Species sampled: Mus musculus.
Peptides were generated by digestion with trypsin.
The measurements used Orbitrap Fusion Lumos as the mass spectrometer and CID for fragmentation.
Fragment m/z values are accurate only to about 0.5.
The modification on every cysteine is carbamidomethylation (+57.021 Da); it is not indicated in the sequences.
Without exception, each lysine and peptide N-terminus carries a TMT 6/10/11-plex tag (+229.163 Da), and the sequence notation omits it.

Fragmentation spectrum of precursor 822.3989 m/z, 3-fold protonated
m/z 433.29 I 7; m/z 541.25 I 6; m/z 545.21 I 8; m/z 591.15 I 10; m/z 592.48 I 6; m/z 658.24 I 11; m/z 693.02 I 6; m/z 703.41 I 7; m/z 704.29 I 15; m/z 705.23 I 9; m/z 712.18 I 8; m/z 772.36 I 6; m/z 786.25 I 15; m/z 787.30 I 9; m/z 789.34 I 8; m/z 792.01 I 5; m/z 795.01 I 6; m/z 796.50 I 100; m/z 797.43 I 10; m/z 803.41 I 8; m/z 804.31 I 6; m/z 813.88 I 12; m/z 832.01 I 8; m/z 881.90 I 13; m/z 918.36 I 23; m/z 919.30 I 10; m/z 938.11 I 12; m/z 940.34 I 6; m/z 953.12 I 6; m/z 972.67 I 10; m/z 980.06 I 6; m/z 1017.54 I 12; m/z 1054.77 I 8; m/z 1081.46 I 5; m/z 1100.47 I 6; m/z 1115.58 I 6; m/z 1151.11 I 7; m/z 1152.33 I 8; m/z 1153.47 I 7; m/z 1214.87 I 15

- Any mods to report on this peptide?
  Negative.

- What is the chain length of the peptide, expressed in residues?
  The peptide has 18 residues.

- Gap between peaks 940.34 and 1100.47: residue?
  It works out to 160.13, which fits cysteine (C) with carbamidomethylation (residue mass 160.03).

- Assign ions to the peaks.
  591.15	y4
704.29	y5 +I
803.41	y6 +V
940.34	y7 +H
1100.47	y8 +C
693.02	y11^2 +AVN
545.21	b3 +EAD
658.24	b4 +I
789.34	b5 +M
918.36	b6 +E
1152.33	b8 +YA
832.01	b12^2
881.90	b13^2 +V
938.11	b14^2 +I
786.25	y6-17
705.23	y5 iso1
787.30	y6-17 iso1
919.30	b6 iso1
1153.47	b8 iso1

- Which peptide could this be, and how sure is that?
  EADIMEYAVNCHVITWER, probability 0.99

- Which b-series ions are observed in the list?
  b3, b4, b5, b6, b8, b12, b13 and b14.

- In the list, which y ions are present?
  y4, y5, y6, y7, y8 and y11.